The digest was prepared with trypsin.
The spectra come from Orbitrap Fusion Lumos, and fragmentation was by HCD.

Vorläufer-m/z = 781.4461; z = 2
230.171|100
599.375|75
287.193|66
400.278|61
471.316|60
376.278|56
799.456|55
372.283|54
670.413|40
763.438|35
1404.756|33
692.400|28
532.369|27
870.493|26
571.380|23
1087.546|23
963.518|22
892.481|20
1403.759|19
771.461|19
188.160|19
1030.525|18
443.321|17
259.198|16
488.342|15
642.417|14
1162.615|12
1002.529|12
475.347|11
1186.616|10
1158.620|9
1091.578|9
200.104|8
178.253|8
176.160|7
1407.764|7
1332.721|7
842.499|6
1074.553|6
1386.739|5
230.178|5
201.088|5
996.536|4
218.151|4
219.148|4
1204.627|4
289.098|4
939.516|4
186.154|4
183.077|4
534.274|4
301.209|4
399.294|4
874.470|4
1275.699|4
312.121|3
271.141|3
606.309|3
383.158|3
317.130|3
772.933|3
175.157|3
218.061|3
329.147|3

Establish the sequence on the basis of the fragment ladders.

The uncharged mass of the precursor at m/z 781.4461 (2+) is 1560.878 Da.

y ladder (C-terminus first), start = water + proton (19.018):
y1 376.278: +357.260 = K(+229.16)
y2 475.347: +99.069 = V
y3 532.369: +57.022 = G
y4 692.400: +160.031 = C(+57.02)
y5 763.438: +71.038 = A
y6 892.481: +129.043 = E
y7 963.518: +71.037 = A
y8 1091.578: +128.060 = Q
y9 1162.615: +71.037 = A
y10 1275.699: +113.084 = L/I
Spacing between the final y ion and MH+: 286.19 = G with the terminal +229.16

b fragments, read from the N-terminus, starting with one proton (1.007):
b1 287.193: +286.186 = G with the terminal +229.16
b2 400.278: +113.085 = L/I
b3 471.316: +71.038 = A
b4 599.375: +128.059 = Q
b5 670.413: +71.038 = A
b6 799.456: +129.043 = E
b7 870.493: +71.037 = A
b8 1030.525: +160.032 = C(+57.02)
b9 1087.546: +57.021 = G
b10 1186.616: +99.070 = V
What remains between the final b ion and the whole peptide (MH+, less water)? 357.26 = K(+229.16)

Matched to [+229.1629]-GLAQAEAC[+57.0215]GVK[+229.1629], 1560.870 Da calc. The masses do not tell L from I, so that choice is not read from the ladders.

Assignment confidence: secure
Labelled peaks: int(AE-H2O) = 183.077; int(AQ) = 200.104; int(AE) = 201.088; int(C[+57.0215]G) = 218.061; intact tag = 230.171; a1 = 259.198; int(AQA) = 271.141; b1 = 287.193; int(AC[+57.0215]G) = 289.098; int(C[+57.0215]GV) = 317.130; int(QAE) = 329.147; a2 = 372.283; y1 = 376.278; b2 = 400.278; a3 = 443.321; b3 = 471.316; y2 = 475.347; y3 = 532.369; a4 = 571.380; b4 = 599.375; a5 = 642.417; b5 = 670.413; y4 = 692.400; y5 = 763.438; a6 = 771.461; precursor-NH3++ = 772.933; b6 = 799.456; a7 = 842.499; b7 = 870.493; y6-H2O = 874.470; y6 = 892.481; y7 = 963.518; a8 = 1002.529; b8 = 1030.525; y8-NH3 = 1074.553; b9 = 1087.546; y8 = 1091.578; a10 = 1158.620; y9 = 1162.615; b10 = 1186.616; y10 = 1275.699